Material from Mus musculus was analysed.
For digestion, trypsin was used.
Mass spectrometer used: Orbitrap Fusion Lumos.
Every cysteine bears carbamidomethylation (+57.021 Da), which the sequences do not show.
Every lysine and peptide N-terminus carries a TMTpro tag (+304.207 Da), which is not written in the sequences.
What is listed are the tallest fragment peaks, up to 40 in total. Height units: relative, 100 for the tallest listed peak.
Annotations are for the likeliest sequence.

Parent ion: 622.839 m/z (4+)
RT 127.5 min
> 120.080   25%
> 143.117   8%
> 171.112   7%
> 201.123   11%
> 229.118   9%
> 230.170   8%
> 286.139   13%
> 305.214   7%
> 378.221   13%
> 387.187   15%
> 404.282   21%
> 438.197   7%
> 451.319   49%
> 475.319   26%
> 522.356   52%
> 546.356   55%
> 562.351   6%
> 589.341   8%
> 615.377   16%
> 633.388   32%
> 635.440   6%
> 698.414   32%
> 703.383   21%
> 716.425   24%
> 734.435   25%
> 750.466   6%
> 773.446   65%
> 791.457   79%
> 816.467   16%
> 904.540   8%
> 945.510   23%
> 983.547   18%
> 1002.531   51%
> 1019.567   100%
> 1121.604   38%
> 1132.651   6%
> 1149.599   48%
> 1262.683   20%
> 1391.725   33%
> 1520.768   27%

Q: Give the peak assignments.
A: imm. F at 120.080, intact tag at 305.214, y1 at 451.319, y2 at 522.356, b2 at 589.341, y3 at 635.440, b3 at 703.383, y4 at 750.466, b4 at 816.467, b5 at 945.510, b6 at 1002.531, a7 at 1121.604, b7 at 1149.599, b8 at 1262.683, b9 at 1391.725, b10 at 1520.768

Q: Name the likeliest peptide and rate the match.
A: FHNLEGFLEEFADIAK, probability 99%

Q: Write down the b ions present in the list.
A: b2, b3, b4, b5, b6, b7, b8, b9 and b10.

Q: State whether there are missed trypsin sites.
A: No site was missed.

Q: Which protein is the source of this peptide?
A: Chromodomain-helicase-DNA-binding protein 4 (Chd4, Q6PDQ2), residues 917 to 932.